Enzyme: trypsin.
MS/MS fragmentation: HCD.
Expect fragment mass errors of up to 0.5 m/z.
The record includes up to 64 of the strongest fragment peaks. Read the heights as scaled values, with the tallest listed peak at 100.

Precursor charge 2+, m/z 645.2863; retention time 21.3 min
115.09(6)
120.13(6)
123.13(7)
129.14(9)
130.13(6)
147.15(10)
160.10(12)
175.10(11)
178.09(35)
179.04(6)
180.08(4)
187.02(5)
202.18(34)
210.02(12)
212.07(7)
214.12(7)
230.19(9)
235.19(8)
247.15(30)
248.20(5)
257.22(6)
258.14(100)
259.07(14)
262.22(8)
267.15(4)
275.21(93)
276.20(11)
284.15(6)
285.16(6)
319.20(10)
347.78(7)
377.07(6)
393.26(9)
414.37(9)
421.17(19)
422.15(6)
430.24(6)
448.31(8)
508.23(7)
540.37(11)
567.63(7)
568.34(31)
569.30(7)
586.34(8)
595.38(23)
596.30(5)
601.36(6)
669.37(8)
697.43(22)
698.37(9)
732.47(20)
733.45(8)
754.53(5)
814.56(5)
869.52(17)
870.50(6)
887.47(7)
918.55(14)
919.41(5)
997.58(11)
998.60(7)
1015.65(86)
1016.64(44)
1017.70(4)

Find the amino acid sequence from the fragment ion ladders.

The precursor's neutral mass is 1288.558 Da, given m/z 645.2863 and charge 2+.

y ladder as read from the C-terminus, with water plus a proton (19.018) as the base:
y1 147.15: +128.13 = K/Q
y2 262.22: +115.07 = D
y3 319.20: +56.98 = G
y4 448.31: +129.11 = E
y5 595.38: +147.07 = F
y6 732.47: +137.09 = H
y? 918.55: +186.08 = perhaps W, or A + D, or E + G, or S + V (order unknown)
y? 1015.65: +97.10 = P
Interval from the last y ion to the full peptide (MH+): 273.92 = perhaps C(+57.02) + N, or H + H (order unknown)

Together the steps give (273.92 Da)P(186.08 Da)HFEGD(K/Q), with each open stretch written as its mass.

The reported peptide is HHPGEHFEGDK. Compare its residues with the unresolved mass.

273.92 Da is HH, whose residues add up to 274.118.
186.08 Da is GE, whose residues add up to 186.064.
Whole peptide: calculated 1288.558 Da, measured 1288.558.

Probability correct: 99%
Peak labels: 120.13: imm(F), 129.14: y1-H2O, 147.15: y1, 247.15: a2, 257.22: b2-H2O, 262.22: y2, 275.21: b2, 319.20: y3, 430.24: y4-H2O, 448.31: y4, 540.37: b5-H2O, 595.38: y5, 596.30: y5 13C, 732.47: y6, 733.45: y6 13C, 814.56: a7, 918.55: y8, 919.41: y8 13C, 997.58: y9-H2O, 1015.65: y9, 1016.64: y9 13C